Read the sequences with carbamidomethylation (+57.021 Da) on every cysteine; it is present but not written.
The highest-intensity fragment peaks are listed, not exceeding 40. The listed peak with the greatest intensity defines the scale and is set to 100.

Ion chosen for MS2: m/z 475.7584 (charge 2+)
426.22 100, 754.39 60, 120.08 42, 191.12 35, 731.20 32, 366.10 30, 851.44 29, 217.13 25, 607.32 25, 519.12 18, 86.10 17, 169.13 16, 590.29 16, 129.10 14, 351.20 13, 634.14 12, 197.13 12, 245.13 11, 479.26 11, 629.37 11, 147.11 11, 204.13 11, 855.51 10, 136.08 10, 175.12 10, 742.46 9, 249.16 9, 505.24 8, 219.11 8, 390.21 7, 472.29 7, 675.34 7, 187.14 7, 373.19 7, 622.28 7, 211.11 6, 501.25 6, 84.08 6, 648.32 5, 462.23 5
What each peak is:
| m/z | ion |
|---|---|
| 84.08 | immonium K-NH3 |
| 120.08 | immonium F |
| 129.10 | y1-H2O |
| 147.11 | y1 |
| 169.13 | a2 |
| 197.13 | b2 |
| 204.13 | y2 |
| 217.13 | internal-PF-CO |
| 245.13 | internal-PF |
| 351.20 | y3 |
| 373.19 | internal-PFQ |
| 426.22 | y7(2+) |
| 462.23 | y4-NH3 |
| 479.26 | y4 |
| 501.25 | internal-PFQQ |
| 590.29 | y5-NH3 |
| 607.32 | y5 |
| 648.32 | internal-PFQQF |
| 754.39 | y6 |
| 851.44 | y7 |
Proposed peptide: VPFQQFGK - high
Formula: C46H67N11O11
Calculated monoisotopic mass: 949.5022 Da
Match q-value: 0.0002
Order not fixed by the main ion series: none

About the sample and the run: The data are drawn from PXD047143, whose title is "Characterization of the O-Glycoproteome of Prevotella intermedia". The sample comes from Prevotella intermedia ATCC 25611 = DSM 20706. Sample details: strain: ATCC 25611. The digestion used trypsin. The data come from Orbitrap Fusion Lumos.